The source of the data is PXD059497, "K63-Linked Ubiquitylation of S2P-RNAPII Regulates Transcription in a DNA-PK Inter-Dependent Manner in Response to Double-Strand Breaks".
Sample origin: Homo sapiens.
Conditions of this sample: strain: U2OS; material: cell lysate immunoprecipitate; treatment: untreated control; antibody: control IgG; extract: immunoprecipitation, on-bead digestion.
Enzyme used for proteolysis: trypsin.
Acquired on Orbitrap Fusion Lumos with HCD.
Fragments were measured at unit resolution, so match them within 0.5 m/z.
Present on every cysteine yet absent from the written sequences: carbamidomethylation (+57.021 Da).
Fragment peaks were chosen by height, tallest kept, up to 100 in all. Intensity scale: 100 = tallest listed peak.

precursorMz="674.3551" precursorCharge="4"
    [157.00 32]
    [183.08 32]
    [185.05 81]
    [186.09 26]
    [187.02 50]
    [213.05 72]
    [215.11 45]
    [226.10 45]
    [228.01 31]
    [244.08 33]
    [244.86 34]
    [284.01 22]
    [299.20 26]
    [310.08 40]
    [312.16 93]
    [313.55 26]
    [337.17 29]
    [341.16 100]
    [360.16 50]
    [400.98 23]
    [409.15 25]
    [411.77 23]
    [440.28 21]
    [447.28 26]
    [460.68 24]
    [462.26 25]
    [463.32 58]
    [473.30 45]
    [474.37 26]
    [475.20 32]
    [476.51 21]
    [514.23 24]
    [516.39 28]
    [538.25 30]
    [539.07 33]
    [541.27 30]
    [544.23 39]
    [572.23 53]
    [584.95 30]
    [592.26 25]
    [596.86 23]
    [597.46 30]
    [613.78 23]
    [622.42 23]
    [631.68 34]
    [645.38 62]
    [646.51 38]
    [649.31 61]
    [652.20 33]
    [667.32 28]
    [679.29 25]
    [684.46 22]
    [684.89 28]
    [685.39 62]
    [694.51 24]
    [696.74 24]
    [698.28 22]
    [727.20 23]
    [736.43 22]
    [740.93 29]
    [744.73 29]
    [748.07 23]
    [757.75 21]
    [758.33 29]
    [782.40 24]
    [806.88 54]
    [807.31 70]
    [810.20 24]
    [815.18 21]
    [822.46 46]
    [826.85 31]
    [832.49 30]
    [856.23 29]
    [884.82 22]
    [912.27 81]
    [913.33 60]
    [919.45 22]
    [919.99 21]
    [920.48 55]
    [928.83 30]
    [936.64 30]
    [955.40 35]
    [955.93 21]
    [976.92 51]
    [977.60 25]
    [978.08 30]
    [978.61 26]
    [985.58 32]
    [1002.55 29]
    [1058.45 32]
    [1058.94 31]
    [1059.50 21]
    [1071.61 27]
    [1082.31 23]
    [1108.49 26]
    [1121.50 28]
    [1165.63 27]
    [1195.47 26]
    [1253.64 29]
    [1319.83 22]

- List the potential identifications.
  1) LGPPDVYPQDPKQKEDELTALNVK - 99%

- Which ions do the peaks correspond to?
  360.16 (y3), 473.30 (y4), 544.23 (y5), 645.38 (y6), 1002.55 (y9), 694.51 (y12(2+)), 463.32 (y12(3+)), 807.31 (y14(2+)), 928.83 (y16(2+)), 976.92 (y17(2+)), 1058.45 (y18(2+)), 1108.49 (y19(2+)), 1165.63 (y20(2+)), 1082.31 (b10), 782.40 (b14(2+)), 462.26 (b5-H2O), 337.17 (a4), 758.33 (y7 or y13(2+))

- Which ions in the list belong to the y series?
  y3, y4, y5, y6, y9, y12, y14, y16, y17, y18, y19 and y20.

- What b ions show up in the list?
  b10 and b14.